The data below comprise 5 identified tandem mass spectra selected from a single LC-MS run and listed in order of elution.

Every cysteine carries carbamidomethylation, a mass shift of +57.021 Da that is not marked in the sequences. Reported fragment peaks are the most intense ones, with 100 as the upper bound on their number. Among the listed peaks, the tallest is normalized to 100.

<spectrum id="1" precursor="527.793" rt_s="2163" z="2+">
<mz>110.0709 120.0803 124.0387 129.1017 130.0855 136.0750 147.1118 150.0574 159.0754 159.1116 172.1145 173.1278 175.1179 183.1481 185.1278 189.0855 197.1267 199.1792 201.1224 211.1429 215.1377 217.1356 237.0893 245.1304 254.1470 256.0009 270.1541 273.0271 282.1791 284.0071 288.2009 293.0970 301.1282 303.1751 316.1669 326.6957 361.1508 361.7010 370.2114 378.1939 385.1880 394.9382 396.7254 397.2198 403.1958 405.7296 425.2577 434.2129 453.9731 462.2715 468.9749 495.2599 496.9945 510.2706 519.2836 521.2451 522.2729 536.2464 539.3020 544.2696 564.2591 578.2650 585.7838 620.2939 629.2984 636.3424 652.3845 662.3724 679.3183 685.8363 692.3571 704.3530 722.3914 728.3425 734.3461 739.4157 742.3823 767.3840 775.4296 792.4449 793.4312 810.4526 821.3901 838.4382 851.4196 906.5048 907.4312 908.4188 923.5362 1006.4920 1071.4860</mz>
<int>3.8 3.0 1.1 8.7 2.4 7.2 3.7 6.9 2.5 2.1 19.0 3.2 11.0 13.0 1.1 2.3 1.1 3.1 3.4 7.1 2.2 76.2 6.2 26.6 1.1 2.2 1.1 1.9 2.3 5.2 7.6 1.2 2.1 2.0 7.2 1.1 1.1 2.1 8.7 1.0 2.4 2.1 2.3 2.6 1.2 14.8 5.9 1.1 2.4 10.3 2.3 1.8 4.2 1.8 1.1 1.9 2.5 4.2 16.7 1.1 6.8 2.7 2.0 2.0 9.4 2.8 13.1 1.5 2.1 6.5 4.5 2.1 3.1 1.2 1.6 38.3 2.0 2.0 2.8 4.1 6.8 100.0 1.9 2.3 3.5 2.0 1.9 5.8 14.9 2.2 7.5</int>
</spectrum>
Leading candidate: MLASLNHIR
Confidence in the match: almost certain, 99%
Labelled peaks: 175.1179 (y1) | 288.2009 (y2) | 425.2577 (y3) | 539.3020 (y4) | 270.1541 (y4++) | 652.3845 (y5) | 326.6957 (y5++) | 739.4157 (y6) | 370.2114 (y6++) | 810.4526 (y7) | 405.7296 (y7++) | 923.5362 (y8) | 462.2715 (y8++) | 245.1304 (b2) | 316.1669 (b3) | 403.1958 (b4) | 767.3840 (b7) | 522.2729 (y4-NH3) | 722.3914 (y6-NH3) | 361.7010 (y6-NH3++) | 792.4449 (y7-H2O) | 793.4312 (y7-NH3) | 396.7254 (y7-H2O++) | 397.2198 (y7-NH3++) | 906.5048 (y8-NH3) | 385.1880 (b4-H2O) | 217.1356 (a2) | 519.2836 (precursor-NH3++) | 159.0754 (internal-AS) | 173.1278 (internal-SL-CO) | 185.1278 (internal-LA) | 201.1224 (internal-SL) | 110.0709 (imm. H)

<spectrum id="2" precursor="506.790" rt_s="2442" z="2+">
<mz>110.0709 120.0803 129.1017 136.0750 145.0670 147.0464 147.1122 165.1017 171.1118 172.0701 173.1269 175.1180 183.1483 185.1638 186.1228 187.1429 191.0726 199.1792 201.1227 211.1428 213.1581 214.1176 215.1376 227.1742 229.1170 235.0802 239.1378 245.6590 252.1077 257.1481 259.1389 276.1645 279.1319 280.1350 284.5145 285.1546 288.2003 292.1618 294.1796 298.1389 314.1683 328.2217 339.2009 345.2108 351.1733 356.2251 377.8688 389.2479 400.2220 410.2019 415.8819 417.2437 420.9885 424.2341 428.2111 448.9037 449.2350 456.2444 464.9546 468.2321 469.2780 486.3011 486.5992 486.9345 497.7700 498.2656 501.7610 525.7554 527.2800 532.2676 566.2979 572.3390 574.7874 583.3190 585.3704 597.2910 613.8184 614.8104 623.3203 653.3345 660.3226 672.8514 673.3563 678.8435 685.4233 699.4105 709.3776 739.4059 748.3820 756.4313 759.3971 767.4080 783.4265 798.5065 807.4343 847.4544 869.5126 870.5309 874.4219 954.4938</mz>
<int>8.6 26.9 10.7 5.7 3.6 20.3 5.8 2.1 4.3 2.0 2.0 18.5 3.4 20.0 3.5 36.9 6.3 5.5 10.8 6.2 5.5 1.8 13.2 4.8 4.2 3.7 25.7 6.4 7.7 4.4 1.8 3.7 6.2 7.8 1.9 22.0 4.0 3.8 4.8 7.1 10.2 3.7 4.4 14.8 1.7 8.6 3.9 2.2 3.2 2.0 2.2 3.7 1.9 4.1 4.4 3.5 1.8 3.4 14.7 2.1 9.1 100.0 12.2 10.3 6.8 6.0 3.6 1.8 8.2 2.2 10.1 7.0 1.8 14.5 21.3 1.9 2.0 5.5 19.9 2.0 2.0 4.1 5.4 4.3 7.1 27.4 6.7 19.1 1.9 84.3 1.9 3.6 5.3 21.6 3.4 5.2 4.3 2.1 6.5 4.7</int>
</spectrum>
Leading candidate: [Acetyl]-TIGNVPITR
Confidence in the match: almost certain, 99%
Labelled peaks: 175.1180 (y1) | 276.1645 (y2) | 389.2479 (y3) | 486.3011 (y4) | 585.3704 (y5) | 699.4105 (y6) | 756.4313 (y7) | 869.5126 (y8) | 257.1481 (b2) | 314.1683 (b3) | 428.2111 (b4) | 527.2800 (b5) | 259.1389 (y2-NH3) | 469.2780 (y4-NH3) | 739.4059 (y7-NH3) | 239.1378 (b2-H2O) | 410.2019 (b4-H2O) | 285.1546 (internal-IGN)

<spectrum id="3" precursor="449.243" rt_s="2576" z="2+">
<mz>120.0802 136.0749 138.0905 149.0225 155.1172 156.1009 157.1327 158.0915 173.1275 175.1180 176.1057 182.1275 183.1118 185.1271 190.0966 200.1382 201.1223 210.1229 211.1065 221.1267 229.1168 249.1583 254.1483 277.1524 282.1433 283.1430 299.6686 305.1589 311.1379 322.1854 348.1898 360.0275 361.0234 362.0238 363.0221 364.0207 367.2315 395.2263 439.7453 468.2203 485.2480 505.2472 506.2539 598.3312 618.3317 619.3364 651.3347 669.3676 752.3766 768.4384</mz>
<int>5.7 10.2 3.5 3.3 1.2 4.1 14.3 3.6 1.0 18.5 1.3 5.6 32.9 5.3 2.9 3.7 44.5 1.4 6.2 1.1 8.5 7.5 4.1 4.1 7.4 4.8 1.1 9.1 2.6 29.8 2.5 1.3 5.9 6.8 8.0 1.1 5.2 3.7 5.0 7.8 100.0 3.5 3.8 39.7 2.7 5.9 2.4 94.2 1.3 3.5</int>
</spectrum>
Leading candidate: Q[Deamidated]VALYFR
Confidence in the match: almost certain, 99%
Labelled peaks: 175.1180 (y1) | 322.1854 (y2) | 485.2480 (y3) | 598.3312 (y4) | 299.6686 (y4++) | 669.3676 (y5) | 768.4384 (y6) | 229.1168 (b2) | 158.0915 (y1-NH3) | 305.1589 (y2-NH3) | 468.2203 (y3-NH3) | 211.1065 (b2-H2O) | 282.1433 (b3-H2O) | 395.2263 (b4-H2O) | 201.1223 (a2) | 157.1327 (internal-AL-CO) | 185.1271 (internal-AL) | 249.1583 (internal-LY-CO) | 277.1524 (internal-LY) | 283.1430 (internal-YF-CO) | 311.1379 (internal-YF) | 348.1898 (internal-ALY) | 120.0802 (imm. F) | 136.0749 (imm. Y)

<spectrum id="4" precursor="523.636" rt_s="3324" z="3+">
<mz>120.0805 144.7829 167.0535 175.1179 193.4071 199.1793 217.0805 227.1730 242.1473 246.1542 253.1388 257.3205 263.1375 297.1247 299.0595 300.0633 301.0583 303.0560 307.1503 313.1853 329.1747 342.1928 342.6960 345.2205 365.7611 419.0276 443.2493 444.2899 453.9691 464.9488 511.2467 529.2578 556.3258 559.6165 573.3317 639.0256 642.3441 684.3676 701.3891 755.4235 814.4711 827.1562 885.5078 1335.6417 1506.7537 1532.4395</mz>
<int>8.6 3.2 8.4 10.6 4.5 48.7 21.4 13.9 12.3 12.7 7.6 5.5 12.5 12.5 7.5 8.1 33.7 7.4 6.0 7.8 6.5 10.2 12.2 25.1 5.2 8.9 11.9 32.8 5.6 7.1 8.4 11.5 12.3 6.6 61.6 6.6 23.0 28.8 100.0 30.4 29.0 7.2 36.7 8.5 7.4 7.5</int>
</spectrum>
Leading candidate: IISEIQALQEVVAR
Confidence in the match: almost certain, 99%
Labelled peaks: 175.1179 (y1) | 246.1542 (y2) | 345.2205 (y3) | 444.2899 (y4) | 573.3317 (y5) | 701.3891 (y6) | 814.4711 (y7) | 885.5078 (y8) | 227.1730 (b2) | 443.2493 (b4) | 556.3258 (b5) | 755.4235 (b7) | 684.3676 (y6-NH3) | 342.1928 (y6-H2O++) | 199.1793 (a2) | 217.0805 (internal-SE) | 242.1473 (internal-IQ) | 313.1853 (internal-IQA)

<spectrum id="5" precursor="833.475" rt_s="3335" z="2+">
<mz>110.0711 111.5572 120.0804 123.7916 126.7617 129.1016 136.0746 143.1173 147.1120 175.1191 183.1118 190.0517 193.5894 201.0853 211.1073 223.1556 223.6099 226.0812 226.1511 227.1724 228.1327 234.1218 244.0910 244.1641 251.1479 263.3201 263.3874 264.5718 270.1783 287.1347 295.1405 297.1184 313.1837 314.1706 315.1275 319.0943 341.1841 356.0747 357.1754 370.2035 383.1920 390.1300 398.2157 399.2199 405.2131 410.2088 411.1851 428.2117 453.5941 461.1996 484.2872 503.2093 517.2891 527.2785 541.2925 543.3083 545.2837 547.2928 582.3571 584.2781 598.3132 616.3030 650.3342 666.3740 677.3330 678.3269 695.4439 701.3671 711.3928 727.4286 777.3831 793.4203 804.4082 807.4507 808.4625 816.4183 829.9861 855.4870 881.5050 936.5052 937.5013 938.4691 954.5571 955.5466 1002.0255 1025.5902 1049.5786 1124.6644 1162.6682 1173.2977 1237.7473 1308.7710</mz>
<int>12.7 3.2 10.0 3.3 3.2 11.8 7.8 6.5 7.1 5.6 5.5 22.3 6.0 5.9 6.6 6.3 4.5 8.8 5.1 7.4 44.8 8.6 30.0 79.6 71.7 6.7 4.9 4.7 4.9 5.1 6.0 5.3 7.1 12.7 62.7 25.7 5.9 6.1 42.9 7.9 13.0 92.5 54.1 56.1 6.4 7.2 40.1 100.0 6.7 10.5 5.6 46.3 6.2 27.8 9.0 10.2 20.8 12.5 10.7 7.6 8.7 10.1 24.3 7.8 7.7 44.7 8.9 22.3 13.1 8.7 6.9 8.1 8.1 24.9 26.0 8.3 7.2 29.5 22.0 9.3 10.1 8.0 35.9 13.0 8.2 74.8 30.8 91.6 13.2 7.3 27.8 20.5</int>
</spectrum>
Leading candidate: INEAIVAVQAIIADPK picked at isotope +1
Confidence in the match: highly likely, 90%
Labelled peaks: 147.1120 (y1) | 244.1641 (y2) | 543.3083 (y5) | 727.4286 (y7) | 855.4870 (y8) | 954.5571 (y9) | 1025.5902 (y10) | 1124.6644 (y11) | 1237.7473 (y12) | 1308.7710 (y13) | 228.1327 (b2) | 357.1754 (b3) | 428.2117 (b4) | 541.2925 (b5) | 711.3928 (b7) | 129.1016 (y1-H2O) | 226.1511 (y2-H2O) | 341.1841 (y3-H2O) | 211.1073 (b2-NH3) | 411.1851 (b4-NH3) | 270.1783 (internal-VAV) | 297.1184 (internal-NEA-H2O) | 313.1837 (internal-QAI) | 314.1706 (internal-EAI) | 315.1275 (internal-NEA) | 370.2035 (internal-AVQA)

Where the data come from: Organism of origin: Homo sapiens. The digesting enzyme was trypsin. Fragmentation type: HCD.